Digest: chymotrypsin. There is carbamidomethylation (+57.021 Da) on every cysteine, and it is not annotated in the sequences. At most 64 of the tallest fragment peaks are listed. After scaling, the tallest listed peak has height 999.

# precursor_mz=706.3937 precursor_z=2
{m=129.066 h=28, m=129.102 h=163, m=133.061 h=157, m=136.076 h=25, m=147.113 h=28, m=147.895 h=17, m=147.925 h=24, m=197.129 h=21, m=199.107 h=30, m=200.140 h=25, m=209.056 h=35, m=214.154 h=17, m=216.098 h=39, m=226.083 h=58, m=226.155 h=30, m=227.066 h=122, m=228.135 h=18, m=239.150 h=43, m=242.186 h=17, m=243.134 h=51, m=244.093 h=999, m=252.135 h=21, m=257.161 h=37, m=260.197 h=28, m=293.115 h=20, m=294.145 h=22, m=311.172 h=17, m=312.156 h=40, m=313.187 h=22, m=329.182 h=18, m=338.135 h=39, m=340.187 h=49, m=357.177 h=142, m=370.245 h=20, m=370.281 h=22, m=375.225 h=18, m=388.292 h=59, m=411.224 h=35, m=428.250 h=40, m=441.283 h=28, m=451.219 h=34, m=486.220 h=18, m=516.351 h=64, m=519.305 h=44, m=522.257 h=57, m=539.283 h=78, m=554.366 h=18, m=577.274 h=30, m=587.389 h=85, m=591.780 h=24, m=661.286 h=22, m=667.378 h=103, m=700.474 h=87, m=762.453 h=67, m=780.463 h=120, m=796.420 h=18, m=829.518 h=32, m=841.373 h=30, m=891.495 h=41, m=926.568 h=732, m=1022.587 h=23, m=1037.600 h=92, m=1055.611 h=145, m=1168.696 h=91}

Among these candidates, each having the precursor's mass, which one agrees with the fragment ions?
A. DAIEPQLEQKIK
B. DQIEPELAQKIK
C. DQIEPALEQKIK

DQIEPELAQKIK, listed as B. Matched ions (b and y): 4 for A, 13 for B and 11 for C.

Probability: 99%
Fragment matches: 244.09 (b2) | 926.57 (y8) | 129.10 (y1-H2O) | 1055.61 (y9) | 357.18 (b3) | 227.07 (b2-NH3) | 667.38 (internal PELAQK) | 1037.60 (y9-H2O) | 1168.70 (y10) | 700.47 (y6) | 587.39 (y5) | 539.28 (internal PELAQ) | 516.35 (y4) | 388.29 (y3) | 226.08 (b2-H2O) | 243.13 (internal IE) | 340.19 (internal IEP) | 519.31 (y9-H2O²⁺) | 216.10 (a2) | 257.16 (internal QK) | 411.22 (internal PELA) | 829.52 (y7) | 260.20 (y2) | 441.28 (internal LAQK) | 147.11 (y1) | 370.28 (y3-H2O) | 313.19 (internal LAQ) | 370.25 (internal QKI) | 329.18 (a3) | 486.22 (b4) | 242.19 (y2-H2O)